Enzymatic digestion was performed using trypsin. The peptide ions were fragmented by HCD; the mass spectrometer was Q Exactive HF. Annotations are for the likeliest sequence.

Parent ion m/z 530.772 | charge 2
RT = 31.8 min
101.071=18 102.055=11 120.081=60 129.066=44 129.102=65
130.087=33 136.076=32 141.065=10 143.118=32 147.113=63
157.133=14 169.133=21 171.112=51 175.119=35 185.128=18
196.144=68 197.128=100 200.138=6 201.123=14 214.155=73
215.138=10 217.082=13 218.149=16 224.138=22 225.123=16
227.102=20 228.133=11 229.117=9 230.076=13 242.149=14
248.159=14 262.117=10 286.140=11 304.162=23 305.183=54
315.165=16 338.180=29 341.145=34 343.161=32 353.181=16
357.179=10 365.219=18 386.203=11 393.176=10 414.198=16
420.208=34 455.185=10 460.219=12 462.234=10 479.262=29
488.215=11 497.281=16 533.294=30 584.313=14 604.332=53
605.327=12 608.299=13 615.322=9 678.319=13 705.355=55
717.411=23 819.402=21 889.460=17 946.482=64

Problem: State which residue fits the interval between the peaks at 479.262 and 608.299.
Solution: gap=129.037; residue=glutamate (E); residue mass=129.043

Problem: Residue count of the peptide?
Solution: It contains 9 residues.

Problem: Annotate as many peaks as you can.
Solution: 147.113 -> y(1) +K | 218.149 -> y(2) +A | 365.219 -> y(3) +F | 479.262 -> y(4) +N | 608.299 -> y(5) +E | 705.355 -> y(6) +P | 353.181 -> y(6)++ | 819.402 -> y(7) +N | 242.149 -> b(2) +QI | 129.102 -> y(1)-H2O | 130.087 -> y(1)-NH3 | 200.138 -> y(2)-H2O | 201.123 -> y(2)-NH3 | 462.234 -> y(4)-NH3 | 224.138 -> b(2)-H2O | 225.123 -> b(2)-NH3 | 338.180 -> b(3)-H2O | 678.319 -> b(6)-H2O | 101.071 -> a(1) | 214.155 -> a(2) | 341.145 -> internal-NPE | 455.185 -> internal-NPEN | 488.215 -> internal-PENF | 102.055 -> E immonium | 120.081 -> F immonium

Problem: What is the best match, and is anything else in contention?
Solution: QINPENFAK (confidence 99%)
Further peaks fit a co-eluting peptide: LGGDIALDGTK, charge 2, m/z 530.29; its peaks: 171.112 -> b(2) | 228.133 -> b(3) | 248.159 -> y(2) | 305.183 -> y(3) | 343.161 -> b(4) | 420.208 -> y(4) | 533.294 -> y(5) | 604.332 -> y(6) | 717.411 -> y(7) | 889.460 -> y(9) | 946.482 -> y(10)